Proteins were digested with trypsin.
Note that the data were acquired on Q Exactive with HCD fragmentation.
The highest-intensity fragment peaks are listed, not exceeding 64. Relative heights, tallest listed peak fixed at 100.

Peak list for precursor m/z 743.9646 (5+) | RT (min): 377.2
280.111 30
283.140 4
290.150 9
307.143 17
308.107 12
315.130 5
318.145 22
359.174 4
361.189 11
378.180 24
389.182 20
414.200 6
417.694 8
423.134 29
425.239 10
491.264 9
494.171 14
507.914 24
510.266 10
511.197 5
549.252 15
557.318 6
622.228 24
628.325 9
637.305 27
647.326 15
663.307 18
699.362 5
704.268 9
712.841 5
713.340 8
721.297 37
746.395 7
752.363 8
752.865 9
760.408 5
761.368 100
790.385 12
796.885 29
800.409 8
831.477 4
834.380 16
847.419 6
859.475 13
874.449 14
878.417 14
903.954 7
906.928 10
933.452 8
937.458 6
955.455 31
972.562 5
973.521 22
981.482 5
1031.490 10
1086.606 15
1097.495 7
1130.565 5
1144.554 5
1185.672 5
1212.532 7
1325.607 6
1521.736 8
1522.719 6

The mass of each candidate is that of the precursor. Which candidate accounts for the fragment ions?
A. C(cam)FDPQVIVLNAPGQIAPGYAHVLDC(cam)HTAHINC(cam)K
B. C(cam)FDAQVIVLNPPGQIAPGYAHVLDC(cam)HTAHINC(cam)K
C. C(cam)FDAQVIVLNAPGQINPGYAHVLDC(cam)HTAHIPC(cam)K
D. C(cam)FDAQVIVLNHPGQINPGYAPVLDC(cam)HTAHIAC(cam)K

Candidate D.

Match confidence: high
Interpreted peaks: 307.143 y2, 378.180 y3, 491.264 y4, 628.325 y5, 699.362 y6, 800.409 y7, 937.458 y8, 1097.495 y9, 549.252 y9^2+, 1212.532 y10, 1325.607 y11, 663.307 y11^2+, 712.841 y12^2+, 1521.736 y13, 761.368 y13^2+, 507.914 y13^3+, 796.885 y14^2+, 878.417 y15^2+, 906.928 y16^2+, 955.455 y17^2+, 637.305 y17^3+, 308.107 b2, 423.134 b3, 494.171 b4, 622.228 b5, 721.297 b6, 834.380 b7, 933.452 b8, 790.385 b14^2+, 903.954 b16^2+, 752.363 y13-H2O^2+, 704.268 b6-NH3, 280.111 a2, 283.140 internal PGQ, 315.130 internal DAQ, 318.145 internal PGY, 389.182 internal PGYA, 414.200 internal DAQV, 425.239 internal PVLD, 510.266 internal PGQIN, 713.340 y12^2+ isotope, 752.865 y13-H2O^2+ isotope
Likely also present: INMVEVMDPWVR, charge 2, m/z 744.87; its peaks: 359.174 b3, 557.318 y4, 1031.490 y8, 1130.565 y9